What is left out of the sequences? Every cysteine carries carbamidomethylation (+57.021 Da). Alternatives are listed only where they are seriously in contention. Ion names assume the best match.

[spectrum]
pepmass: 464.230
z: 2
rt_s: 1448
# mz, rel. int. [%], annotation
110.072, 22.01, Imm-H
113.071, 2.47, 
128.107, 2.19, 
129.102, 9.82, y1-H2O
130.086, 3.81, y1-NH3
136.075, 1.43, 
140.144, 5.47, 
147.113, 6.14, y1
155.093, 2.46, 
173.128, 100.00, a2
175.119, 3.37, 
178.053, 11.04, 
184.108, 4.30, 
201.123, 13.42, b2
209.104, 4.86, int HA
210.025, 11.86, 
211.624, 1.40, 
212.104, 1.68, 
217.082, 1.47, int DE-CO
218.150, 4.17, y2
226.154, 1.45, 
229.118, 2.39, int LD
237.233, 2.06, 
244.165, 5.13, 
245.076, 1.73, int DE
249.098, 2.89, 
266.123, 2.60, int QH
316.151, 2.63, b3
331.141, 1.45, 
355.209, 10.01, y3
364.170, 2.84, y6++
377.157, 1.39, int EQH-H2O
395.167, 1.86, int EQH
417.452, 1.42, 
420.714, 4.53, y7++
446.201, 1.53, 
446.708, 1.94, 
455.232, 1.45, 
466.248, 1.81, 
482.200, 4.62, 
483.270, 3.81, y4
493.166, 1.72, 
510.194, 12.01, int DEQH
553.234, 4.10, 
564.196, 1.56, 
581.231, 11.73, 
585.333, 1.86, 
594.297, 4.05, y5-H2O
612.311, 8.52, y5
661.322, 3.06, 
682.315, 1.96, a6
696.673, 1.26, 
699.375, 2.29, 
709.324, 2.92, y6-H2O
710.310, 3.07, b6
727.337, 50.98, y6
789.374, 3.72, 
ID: SLDEQHAK
How sure: 99%
Mods: none; Formula: C38H62N12O15

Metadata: Proteins were proteolysed with trypsin. Instrument = Q Exactive; fragmentation = HCD.